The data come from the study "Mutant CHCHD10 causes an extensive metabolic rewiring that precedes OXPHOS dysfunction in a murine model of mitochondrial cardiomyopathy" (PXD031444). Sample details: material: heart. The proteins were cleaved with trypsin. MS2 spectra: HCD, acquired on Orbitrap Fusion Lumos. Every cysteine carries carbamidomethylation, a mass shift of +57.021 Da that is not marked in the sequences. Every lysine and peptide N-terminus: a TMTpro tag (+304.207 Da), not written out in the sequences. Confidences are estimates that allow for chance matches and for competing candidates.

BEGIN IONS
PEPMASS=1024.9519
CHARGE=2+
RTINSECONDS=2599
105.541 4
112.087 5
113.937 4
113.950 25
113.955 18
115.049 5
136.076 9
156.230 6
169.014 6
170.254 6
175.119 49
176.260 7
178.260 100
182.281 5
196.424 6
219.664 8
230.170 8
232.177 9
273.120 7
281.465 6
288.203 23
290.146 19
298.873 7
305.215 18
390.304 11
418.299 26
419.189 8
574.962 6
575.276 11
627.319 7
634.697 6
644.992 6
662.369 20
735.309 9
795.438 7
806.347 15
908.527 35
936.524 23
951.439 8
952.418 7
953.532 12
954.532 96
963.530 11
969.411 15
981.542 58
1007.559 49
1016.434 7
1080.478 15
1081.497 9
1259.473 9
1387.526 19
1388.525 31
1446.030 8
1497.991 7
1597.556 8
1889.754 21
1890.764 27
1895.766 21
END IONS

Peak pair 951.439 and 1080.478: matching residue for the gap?
Gap 129.039: glutamate (E), residue mass 129.043.

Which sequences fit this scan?
1. LEDECEYACGVEDR, probability 99%

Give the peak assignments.
175.119 is y1 | 290.146 is y2 | 419.189 is y3 | 575.276 is y5 | 735.309 is y6 | 806.347 is y7 | 969.411 is y8 | 1387.526 is y11 | 418.299 is b1 | 662.369 is b3 | 951.439 is b5 | 1080.478 is b6 | 273.120 is y2-NH3 | 390.304 is a1 | 1016.434 is parent-NH3 2+ | 112.087 is imm(R-NH3) | 136.076 is imm(Y) | 305.215 is intact tag | 1388.525 is y11 M+1